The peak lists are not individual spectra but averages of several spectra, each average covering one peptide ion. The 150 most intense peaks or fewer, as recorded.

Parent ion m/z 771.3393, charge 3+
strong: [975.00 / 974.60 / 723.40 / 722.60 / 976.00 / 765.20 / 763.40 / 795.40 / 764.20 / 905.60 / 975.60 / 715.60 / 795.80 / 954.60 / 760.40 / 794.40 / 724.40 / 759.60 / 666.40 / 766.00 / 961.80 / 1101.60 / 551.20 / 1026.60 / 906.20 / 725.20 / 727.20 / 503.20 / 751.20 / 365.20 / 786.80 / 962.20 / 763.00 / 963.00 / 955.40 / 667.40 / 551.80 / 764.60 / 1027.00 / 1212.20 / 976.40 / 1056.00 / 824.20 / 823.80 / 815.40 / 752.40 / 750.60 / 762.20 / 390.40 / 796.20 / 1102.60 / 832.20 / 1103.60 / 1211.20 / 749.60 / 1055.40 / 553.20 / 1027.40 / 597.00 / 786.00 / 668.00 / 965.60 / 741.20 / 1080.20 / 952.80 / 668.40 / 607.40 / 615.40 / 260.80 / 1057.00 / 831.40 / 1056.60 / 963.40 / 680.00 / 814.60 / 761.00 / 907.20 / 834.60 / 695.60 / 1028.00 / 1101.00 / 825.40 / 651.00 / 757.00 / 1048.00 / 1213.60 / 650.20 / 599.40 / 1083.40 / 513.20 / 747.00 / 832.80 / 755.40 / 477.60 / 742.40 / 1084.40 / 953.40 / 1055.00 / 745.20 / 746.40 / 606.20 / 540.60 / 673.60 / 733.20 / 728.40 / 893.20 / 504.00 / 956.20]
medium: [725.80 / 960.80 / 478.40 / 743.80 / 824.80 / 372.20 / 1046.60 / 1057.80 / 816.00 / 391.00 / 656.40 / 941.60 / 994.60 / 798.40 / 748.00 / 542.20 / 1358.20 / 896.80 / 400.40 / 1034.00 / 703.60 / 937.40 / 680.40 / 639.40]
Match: NSYPGMITDTMFC[+57.0215]AGYLEGGK
ID confidence: high
Other candidates: -
Mods: carbamidomethylation on C13
Calculated monoisotopic mass: 2310.9959 Da
Explained intensity: 24%
Bonds covered: 14 of 20
Order not shown by the fragments: N1-S2, P4-M6, T8-M11
Labelled peaks:
ion	m/z
b3	365.20
y4-H2O	372.20
y5	503.20
y10(2+)	551.20
y6	666.40
b12(2+)	680.00
y7	723.40
y7+i	724.40
b7	763.40
y8	794.40
b14(2+)	795.40
b15(2+)	824.20
y15(2+)	832.20
b16(2+)	905.60
y9	954.60
b17(2+)	962.20
y18(2+)	974.60
b18(2+)	1026.60
b19(2+)	1055.00
y19(2+)	1056.00
b20(2+)	1083.40
y10	1101.60
y10+i	1102.60

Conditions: The sample derives from Danio rerio. Tandem mass spectra were obtained by CID. Fragments were measured at unit resolution, so match them within 0.5 m/z.